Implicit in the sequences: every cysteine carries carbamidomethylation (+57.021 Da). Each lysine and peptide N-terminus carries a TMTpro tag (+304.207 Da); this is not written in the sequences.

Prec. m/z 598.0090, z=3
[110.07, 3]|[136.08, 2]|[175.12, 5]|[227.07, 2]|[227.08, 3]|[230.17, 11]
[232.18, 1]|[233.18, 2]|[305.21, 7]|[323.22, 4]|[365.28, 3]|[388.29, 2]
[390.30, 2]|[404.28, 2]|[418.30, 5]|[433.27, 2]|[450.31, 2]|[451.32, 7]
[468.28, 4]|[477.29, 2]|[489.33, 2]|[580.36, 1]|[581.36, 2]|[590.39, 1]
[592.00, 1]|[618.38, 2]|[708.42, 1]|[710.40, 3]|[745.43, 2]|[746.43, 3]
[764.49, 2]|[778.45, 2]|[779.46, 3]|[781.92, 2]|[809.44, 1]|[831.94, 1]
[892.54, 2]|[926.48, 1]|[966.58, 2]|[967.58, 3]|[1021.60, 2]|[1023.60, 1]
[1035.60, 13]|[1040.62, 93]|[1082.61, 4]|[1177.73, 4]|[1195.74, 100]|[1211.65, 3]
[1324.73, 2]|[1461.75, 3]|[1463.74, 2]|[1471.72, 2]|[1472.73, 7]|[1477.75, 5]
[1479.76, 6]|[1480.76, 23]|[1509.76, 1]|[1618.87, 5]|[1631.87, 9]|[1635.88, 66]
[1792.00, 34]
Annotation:
m/z 136.08: Imm-Y
m/z 175.12: y1
m/z 305.21: whole tag
m/z 468.28: b1
m/z 477.29: y6++
m/z 581.36: b2
m/z 590.39: y2-NH3
m/z 592.00: precursor-H2O+++
m/z 710.40: b3
m/z 809.44: b9++
m/z 926.48: b5
m/z 1082.61: y7
m/z 1211.65: y8
m/z 1324.73: y9
m/z 1792.00: precursor
Shortlist: {"YIEESTASKR": "90%"}
Molecular formula: C66[13C]14H132N16[15N]4O25
Precursor mass error: +1.6 ppm
Matched intensity: 15%
Source protein: Mitochondrial proton/calcium exchanger protein (Letm1, Q5XIN6)
Location: 597-606
Protein's organism: Rattus norvegicus
Stretches of unproven order: T6-K9

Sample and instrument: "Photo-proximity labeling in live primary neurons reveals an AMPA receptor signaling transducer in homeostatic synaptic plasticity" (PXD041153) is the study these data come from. Species: Rattus norvegicus. Sample details: material: primary neurons. The enzyme used for digestion was trypsin. Recorded on Orbitrap Exploris 480. Note that fragments of known charge are reported as if singly charged.